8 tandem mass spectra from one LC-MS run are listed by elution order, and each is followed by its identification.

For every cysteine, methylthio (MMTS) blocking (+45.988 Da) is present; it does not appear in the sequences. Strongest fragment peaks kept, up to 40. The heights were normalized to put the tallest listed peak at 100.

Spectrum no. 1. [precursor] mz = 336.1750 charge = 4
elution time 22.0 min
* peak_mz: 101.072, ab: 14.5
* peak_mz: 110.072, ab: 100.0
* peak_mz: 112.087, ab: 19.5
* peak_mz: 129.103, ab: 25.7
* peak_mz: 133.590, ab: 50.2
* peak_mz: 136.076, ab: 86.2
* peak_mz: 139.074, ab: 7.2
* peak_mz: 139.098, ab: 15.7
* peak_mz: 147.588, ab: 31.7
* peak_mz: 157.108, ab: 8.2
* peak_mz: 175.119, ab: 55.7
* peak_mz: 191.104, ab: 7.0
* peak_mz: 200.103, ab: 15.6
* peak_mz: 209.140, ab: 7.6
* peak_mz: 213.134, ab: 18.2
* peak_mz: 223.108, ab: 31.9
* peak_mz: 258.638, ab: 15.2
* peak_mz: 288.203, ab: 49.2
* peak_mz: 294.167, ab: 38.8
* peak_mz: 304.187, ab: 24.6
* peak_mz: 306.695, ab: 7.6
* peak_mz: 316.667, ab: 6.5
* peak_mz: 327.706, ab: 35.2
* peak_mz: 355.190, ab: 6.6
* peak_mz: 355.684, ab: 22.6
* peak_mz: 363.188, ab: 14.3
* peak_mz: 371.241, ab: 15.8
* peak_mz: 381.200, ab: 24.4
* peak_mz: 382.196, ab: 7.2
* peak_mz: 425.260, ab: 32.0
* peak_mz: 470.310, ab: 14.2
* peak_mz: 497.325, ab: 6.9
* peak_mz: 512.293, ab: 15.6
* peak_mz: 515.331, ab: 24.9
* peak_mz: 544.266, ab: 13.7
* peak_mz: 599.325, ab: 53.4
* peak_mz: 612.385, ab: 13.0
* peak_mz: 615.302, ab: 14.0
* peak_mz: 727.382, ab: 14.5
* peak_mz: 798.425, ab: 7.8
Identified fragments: immonium Q (101.072) | immonium H (110.072) | immonium R-NH3 (112.087) | immonium Y (136.076) | b(2)-NH3²⁺ (139.074) | b(2)²⁺ (147.588) | y(1)-H2O (157.108) | y(1) (175.119) | b(3)²⁺ (191.104) | int(AQ) (200.103) | y(3)²⁺ (213.134) | y(2) (288.203) | b(2) (294.167) | y(6)-H2O²⁺ (355.190) | y(6)-NH3²⁺ (355.684) | b(3)-H2O (363.188) | b(3) (381.200) | y(3) (425.260) | y(4) (512.293) | b(4) (544.266) | y(5) (599.325) | b(5) (615.302) | y(6) (727.382) | y(7) (798.425)
Likeliest peptide: RHSYAQSSHIR
Assignment confidence: very strong
Runners-up: n/a
Formula: C56H88N22O17 | Bonds covered: 9 of 10 | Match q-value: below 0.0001

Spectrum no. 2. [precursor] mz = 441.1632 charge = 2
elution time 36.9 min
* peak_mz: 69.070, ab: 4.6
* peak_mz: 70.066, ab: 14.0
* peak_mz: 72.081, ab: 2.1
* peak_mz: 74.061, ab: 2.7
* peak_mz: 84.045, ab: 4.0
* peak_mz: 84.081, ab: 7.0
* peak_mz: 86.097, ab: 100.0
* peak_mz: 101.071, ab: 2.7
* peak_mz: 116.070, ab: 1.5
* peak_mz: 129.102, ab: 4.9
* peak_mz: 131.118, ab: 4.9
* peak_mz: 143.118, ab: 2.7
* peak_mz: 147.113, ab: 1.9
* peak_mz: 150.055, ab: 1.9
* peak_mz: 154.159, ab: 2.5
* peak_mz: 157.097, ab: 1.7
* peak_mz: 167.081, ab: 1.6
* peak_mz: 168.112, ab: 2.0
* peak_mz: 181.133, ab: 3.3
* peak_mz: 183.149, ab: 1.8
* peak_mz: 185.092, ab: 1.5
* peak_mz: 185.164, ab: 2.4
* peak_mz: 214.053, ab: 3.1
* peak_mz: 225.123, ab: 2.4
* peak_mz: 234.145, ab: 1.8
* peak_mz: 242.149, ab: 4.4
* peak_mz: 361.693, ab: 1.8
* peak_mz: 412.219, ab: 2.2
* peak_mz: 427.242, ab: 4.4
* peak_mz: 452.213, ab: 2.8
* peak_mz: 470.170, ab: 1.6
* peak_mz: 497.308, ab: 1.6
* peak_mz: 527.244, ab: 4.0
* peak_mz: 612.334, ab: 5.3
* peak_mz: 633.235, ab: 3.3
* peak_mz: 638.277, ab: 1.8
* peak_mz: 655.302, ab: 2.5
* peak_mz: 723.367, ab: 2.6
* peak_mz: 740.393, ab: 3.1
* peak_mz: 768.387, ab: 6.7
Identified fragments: a(1) (74.061) | immonium K-NH3 (84.081) | y(1)-H2O (129.102) | y(1) (147.113) | b(2)-CH4SO (185.092) | y(2) (234.145) | y(4) (470.170) | y(5) (633.235)
Likeliest peptide: TM[Oxidation]YSCSK
Assignment confidence: strong
Runners-up: n/a
Formula: C34H56N8O13S3 | Bonds covered: 4 of 6 | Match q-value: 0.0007

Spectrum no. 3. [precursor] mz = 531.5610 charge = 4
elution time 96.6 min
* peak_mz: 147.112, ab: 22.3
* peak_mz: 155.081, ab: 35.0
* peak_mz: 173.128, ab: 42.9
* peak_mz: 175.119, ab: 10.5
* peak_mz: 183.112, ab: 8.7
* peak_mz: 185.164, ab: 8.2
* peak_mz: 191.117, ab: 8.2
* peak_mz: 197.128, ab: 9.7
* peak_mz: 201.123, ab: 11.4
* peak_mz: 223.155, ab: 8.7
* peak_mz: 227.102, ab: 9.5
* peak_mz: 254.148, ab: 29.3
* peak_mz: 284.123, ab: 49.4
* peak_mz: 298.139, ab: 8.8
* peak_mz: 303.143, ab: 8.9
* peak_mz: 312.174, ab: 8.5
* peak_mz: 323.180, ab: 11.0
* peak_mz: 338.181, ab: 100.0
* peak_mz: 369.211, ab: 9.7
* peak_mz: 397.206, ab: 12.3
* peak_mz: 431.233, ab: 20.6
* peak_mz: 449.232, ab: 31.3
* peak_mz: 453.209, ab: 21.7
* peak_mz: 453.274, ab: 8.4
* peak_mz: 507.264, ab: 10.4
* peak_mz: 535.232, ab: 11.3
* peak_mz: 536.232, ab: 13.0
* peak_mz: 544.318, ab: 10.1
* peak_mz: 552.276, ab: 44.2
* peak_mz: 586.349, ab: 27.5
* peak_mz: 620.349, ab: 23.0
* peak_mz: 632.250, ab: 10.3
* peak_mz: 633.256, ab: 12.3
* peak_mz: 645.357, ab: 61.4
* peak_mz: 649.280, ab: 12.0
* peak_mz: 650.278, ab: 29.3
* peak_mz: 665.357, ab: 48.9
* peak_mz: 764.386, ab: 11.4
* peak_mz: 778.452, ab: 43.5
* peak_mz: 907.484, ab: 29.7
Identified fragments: y(1) (147.112) | a(2) (223.155) | y(7)²⁺ (323.180) | y(5) (449.232) | b(4) (507.264) | b(10)²⁺ (586.349) | b(5) (620.349) | y(7) (645.357)
Likeliest peptide: HIQQIVNKPLPPLPVAGSSK
Assignment confidence: strong
Runners-up: n/a
Formula: C97H163N27O26 | Bonds covered: 6 of 19 | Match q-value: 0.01

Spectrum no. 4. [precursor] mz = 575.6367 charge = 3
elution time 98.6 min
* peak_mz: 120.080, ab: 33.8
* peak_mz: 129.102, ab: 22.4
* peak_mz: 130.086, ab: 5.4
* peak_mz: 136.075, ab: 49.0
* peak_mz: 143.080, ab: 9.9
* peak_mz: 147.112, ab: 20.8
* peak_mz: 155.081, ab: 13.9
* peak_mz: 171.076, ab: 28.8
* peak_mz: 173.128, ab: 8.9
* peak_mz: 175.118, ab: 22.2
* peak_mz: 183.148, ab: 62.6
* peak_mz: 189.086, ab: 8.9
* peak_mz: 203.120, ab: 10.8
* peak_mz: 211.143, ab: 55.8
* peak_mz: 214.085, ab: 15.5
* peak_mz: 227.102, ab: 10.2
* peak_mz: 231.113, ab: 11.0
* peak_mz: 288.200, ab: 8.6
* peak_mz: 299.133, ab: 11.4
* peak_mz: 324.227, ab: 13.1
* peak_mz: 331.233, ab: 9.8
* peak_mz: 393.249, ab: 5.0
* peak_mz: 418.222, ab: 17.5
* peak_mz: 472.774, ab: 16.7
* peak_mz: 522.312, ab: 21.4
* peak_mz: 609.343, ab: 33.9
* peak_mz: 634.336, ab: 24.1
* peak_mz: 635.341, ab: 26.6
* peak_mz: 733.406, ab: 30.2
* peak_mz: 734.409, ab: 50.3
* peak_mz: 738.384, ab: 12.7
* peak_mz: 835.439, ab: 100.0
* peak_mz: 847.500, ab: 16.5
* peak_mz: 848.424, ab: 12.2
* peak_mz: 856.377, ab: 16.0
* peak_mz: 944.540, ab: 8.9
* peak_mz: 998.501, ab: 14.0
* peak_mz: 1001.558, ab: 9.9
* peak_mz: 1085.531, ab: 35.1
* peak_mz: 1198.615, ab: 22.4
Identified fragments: immonium Y (136.075) | b(2)-H2O (171.076) | y(1) (175.118) | int(PL-CO) (183.148) | b(2) (189.086) | int(PL) (211.143) | int(PE) (227.102) | b(3)-H2O (299.133) | int(PLL) (324.227) | y(7)²⁺ (418.222) | y(4) (522.312) | y(5) (609.343) | y(6) (738.384) | y(7) (835.439) | y(8) (998.501) | y(9) (1085.531) | y(10) (1198.615)
Likeliest peptide: STQPLLSYPESPIHR
Assignment confidence: very strong
Runners-up: n/a
Formula: C77H121N21O24 | Bonds covered: 9 of 14 | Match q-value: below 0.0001

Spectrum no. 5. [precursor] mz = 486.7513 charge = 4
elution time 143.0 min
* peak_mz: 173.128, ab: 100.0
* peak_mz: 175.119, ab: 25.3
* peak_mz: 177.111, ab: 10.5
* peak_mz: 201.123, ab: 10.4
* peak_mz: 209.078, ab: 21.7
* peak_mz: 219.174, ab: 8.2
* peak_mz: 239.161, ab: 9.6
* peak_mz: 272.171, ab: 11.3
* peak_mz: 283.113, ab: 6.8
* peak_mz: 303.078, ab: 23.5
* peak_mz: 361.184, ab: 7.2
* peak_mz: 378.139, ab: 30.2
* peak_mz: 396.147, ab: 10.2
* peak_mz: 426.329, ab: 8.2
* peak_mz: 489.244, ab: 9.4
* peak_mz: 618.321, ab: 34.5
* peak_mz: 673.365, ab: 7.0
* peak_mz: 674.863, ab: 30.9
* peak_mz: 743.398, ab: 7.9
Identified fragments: a(2) (173.128) | y(1) (175.119) | b(2) (201.123) | y(3) (361.184) | y(10)²⁺ (618.321) | y(11)²⁺ (674.863) | y(12)²⁺ (743.398)
Likeliest peptide: SLEEHIFDRLETLADR
Assignment confidence: strong
Runners-up: n/a
Formula: C84H134N24O29 | Bonds covered: 6 of 15 | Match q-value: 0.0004

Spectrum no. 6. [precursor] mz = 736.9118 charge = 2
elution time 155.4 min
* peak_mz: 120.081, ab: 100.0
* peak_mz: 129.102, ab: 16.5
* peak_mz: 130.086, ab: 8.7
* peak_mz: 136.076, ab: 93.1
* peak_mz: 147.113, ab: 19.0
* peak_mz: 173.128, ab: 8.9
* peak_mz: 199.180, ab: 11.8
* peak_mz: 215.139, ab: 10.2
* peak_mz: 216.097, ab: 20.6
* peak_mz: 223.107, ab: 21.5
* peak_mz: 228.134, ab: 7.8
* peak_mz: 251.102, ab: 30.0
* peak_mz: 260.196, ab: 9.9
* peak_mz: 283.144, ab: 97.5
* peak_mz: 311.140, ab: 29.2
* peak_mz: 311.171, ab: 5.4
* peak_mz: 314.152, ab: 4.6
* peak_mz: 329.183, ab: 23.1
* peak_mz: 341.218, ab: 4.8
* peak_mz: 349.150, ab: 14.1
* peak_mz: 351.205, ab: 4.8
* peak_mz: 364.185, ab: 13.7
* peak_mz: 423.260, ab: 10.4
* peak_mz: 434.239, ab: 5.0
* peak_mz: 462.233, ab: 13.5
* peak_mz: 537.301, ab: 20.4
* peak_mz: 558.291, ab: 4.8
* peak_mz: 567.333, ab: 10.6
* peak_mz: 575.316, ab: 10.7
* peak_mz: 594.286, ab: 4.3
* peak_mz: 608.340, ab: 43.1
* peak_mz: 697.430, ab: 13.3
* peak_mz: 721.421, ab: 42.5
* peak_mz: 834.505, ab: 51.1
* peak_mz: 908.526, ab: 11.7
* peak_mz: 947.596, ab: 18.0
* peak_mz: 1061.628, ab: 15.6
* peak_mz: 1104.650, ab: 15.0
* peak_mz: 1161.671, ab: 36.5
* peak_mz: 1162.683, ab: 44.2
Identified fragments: immonium F (120.081) | y(1)-H2O (129.102) | y(1)-NH3 (130.086) | immonium Y (136.076) | y(1) (147.113) | int(TN) (216.097) | int(NL) (228.134) | y(2) (260.196) | a(2) (283.144) | b(2) (311.140) | int(TNL-H2O) (311.171) | int(TNL) (329.183) | int(NLL) (341.218) | int(ANY) (349.150) | y(3) (423.260) | int(IANY) (462.233) | y(4) (537.301) | y(5) (608.340) | y(6) (721.421) | y(7) (834.505) | y(8) (947.596) | y(9) (1061.628) | y(10) (1162.683)
Likeliest peptide: FYTNLLIANYLK
Assignment confidence: very strong
Runners-up: n/a
Formula: C72H109N15O18 | Bonds covered: 10 of 11 | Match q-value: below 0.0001

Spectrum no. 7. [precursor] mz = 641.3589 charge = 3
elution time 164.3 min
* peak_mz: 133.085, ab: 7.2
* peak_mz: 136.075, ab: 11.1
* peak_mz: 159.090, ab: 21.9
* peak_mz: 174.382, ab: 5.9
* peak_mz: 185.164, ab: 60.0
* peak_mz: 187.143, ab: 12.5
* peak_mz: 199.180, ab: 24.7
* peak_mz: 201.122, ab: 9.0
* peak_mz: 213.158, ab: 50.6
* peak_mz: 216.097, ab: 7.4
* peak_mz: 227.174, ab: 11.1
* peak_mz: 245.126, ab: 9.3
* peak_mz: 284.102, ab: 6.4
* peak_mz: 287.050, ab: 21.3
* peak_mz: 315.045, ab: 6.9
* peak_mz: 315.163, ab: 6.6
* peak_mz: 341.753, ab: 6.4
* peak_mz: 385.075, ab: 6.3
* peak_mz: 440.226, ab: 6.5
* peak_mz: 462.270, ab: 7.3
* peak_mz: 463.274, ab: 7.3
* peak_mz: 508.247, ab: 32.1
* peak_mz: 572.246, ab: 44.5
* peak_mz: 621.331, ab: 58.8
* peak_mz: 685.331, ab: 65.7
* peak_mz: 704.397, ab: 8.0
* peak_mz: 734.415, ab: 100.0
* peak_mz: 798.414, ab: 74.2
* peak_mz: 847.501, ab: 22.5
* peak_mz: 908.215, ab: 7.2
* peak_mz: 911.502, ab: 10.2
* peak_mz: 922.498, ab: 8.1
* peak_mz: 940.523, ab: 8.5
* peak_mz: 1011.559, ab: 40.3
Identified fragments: immonium Y (136.075) | immonium W (159.090) | a(2) (185.164) | int(LI-CO) (199.180) | int(IS) (201.122) | b(2) (213.158) | int(SQ) (216.097) | int(LI) (227.174) | int(SQV) (315.163) | y(4)-CH4SO (508.247) | y(4) (572.246) | y(5)-CH4SO (621.331) | y(5) (685.331) | y(6)-CH4SO (734.415) | y(6) (798.414) | y(7)-CH4SO (847.501) | y(7) (911.502) | b(8) (940.523) | b(9) (1011.559)
Likeliest peptide: VLISQVWNAIIISM[Oxidation]YR
Assignment confidence: strong
Runners-up: n/a
Formula: C89H144N22O23S | Bonds covered: 6 of 15 | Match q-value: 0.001

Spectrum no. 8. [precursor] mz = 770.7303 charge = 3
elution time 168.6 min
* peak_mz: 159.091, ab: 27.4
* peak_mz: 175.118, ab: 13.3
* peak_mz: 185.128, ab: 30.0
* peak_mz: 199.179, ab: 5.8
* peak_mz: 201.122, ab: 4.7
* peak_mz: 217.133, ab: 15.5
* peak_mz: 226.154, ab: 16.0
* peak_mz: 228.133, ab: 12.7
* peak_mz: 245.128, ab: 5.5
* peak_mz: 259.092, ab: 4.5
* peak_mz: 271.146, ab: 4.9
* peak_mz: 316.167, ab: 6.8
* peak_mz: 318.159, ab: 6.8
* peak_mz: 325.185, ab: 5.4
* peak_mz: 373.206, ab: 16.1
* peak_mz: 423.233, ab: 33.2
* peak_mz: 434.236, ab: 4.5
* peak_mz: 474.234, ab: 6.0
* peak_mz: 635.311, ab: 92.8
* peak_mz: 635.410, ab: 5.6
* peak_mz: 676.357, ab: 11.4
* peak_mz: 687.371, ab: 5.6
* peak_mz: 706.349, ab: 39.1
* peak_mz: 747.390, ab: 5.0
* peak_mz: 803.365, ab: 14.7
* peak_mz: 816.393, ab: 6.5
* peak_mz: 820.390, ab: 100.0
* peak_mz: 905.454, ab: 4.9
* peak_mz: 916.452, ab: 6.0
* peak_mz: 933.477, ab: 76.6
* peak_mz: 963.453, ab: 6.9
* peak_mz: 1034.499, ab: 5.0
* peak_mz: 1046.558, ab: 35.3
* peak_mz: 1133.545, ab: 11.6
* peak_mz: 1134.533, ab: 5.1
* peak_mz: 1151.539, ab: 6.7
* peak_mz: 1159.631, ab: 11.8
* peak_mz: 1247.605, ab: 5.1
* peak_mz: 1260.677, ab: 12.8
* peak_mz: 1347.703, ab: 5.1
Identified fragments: y(1) (175.118) | b(2) (185.128) | int(LN) (228.133) | b(3) (316.167) | y(5)²⁺ (318.159) | y(3) (423.233) | b(5) (474.234) | y(5) (635.311) | y(6) (706.349) | y(7)-NH3 (803.365) | b(8) (816.393) | y(7) (820.390) | y(8)-NH3 (916.452) | y(8) (933.477) | b(9) (963.453) | y(9) (1046.558) | b(11) (1151.539) | y(10) (1159.631) | y(11) (1260.677)
Likeliest peptide: AIMSALDNFSTLILNAPDFTR
Assignment confidence: very strong
Runners-up: n/a
Formula: C103H164N26O32S | Bonds covered: 14 of 20 | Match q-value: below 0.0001

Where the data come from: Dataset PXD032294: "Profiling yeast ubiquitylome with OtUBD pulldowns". Derived from Saccharomyces cerevisiae. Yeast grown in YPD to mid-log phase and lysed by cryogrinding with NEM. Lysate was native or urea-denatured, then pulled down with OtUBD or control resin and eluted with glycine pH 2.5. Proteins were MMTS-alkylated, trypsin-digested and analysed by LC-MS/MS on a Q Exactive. Experimental condition: material: whole cell lysate, affinity pulldown eluate; medium: YPD; time: mid-exponential phase. For digestion, trypsin was used. The mass spectrometer used for acquisition was Q Exactive.